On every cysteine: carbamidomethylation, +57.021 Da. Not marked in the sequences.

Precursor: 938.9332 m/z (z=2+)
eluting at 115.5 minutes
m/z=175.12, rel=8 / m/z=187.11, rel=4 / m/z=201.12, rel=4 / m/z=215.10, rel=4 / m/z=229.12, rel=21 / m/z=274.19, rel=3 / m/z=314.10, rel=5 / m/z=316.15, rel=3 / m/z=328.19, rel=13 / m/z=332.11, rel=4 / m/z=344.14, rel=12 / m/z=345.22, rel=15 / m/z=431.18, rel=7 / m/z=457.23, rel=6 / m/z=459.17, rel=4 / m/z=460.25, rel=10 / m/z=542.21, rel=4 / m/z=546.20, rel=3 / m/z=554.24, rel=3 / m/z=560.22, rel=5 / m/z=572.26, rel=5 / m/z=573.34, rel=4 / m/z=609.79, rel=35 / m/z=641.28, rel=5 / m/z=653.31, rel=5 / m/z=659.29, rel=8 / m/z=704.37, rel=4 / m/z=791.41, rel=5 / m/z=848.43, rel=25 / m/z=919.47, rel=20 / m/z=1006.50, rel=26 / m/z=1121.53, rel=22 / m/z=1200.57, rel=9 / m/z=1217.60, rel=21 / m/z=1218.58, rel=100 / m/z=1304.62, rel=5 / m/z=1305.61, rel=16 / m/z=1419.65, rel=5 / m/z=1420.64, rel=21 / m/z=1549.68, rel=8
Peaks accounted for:
- y1 +R, 175.12
- y2 +V, 274.19
- y3 +A, 345.22
- y4 +D, 460.25
- y5 +I, 573.34
- y6 +M, 704.37
- y7 +S, 791.41
- y8 +G, 848.43
- y9 +A, 919.47
- y10 +S, 1006.50
- y11 +N(deam), 1121.53
- y12 +P, 1218.58
- y12^2+, 609.79
- y13 +S, 1305.61
- y13^2+, 653.31
- y14 +D, 1420.64
- y15 +E, 1549.68
- b2 +LD, 229.12
- b3 +V, 328.19
- b4 +E, 457.23
- b5 +D, 572.26
- b6 +S, 659.29
- y12-H2O, 1200.57
- b5-H2O, 554.24
- b6-H2O, 641.28
- a2, 201.12
- int DV-CO, 187.11
- int DV, 215.10
- int EDS-H2O, 314.10
- int EDS, 332.11
- int DVE, 344.14
- int VEDS, 431.18
- int DVED, 459.17
Putative IDs:
- LDVEDSPN(deam)SAGSMIDAVR: secure
Mods: deamidation on N8; Chemical formula: C76H125N21O32S; Monoisotopic mass: 1875.8520 Da; Precursor error: -0.1 ppm; Share of listed intensity explained: 91%; Cleavages seen: 16 of 17; Source protein: Myo-inositol-1-phosphate synthase GAPDH-like domain-containing protein (aq_1763, O67641); Position in protein: 299-316; Protein's organism: Aquifex aeolicus; Precursor neutral mass: 1875.852 Da; Residues the ladder does not order: L1-D2

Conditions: Organism: Aquifex aeolicus. Experimental condition: strain: VF5; material: cells; medium: SME mineral medium with thiosulfate under H2/CO2; time: late exponential phase; extract: total protein extract (5% SDS), S-Trap digestion. Proteins were cut into peptides with trypsin. Which instrument and fragmentation? Q Exactive and HCD.